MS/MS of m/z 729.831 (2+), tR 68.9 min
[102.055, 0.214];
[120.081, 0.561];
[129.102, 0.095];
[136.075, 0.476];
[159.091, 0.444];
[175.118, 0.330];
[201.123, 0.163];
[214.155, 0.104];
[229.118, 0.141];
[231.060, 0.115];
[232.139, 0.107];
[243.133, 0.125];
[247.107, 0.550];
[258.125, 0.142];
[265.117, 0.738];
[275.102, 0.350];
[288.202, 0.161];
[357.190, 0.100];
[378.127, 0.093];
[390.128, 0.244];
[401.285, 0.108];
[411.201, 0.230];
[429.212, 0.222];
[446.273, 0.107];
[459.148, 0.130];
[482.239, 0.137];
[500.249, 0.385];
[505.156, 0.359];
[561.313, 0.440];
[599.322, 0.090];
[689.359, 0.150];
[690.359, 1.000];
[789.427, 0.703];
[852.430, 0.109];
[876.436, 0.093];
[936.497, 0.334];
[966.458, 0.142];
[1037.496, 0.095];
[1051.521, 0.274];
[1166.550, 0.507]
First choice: EYDDFVEC[+57.0215]LLR
Match probability: 99%
PTMs: carbamidomethylation on C8; Molecular formula: C64H95N15O22S; Bonds covered: 9 of 10; Observed mass: 1457.647 Da
Annotated peaks:
[102.055, 0.214] a1;
[120.081, 0.561] imm(F);
[129.102, 0.095] unknown;
[136.075, 0.476] imm(Y);
[159.091, 0.444] unknown;
[175.118, 0.330] y1;
[201.123, 0.163] internal-VE-28;
[214.155, 0.104] unknown;
[229.118, 0.141] internal-VE;
[231.060, 0.115] internal-DD;
[232.139, 0.107] unknown;
[243.133, 0.125] unknown;
[247.107, 0.550] unknown;
[258.125, 0.142] unknown;
[265.117, 0.738] a2;
[275.102, 0.350] b2-18;
[288.202, 0.161] y2;
[357.190, 0.100] unknown;
[378.127, 0.093] internal-DDF;
[390.128, 0.244] b3-18;
[401.285, 0.108] y3;
[411.201, 0.230] unknown;
[429.212, 0.222] unknown;
[446.273, 0.107] unknown;
[459.148, 0.130] unknown;
[482.239, 0.137] unknown;
[500.249, 0.385] unknown;
[505.156, 0.359] b4-18;
[561.313, 0.440] y4;
[599.322, 0.090] unknown;
[689.359, 0.150] unknown;
[690.359, 1.000] y5;
[789.427, 0.703] y6;
[852.430, 0.109] unknown;
[876.436, 0.093] unknown;
[936.497, 0.334] y7;
[966.458, 0.142] unknown;
[1037.496, 0.095] unknown;
[1051.521, 0.274] y8;
[1166.550, 0.507] y9

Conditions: The sample material stems from Homo sapiens. Sample details: strain: HCA2-hTert; material: primary fibroblasts; genotype: ATG5 knockout; treatment: heavy SILAC labeling (13C6 Arg, 13C6 Lys); time: 4 days of labeling; medium: SILAC MEM with 15% dialyzed FBS; setting: confluent quiescent culture; fraction: 3. These are HCD spectra.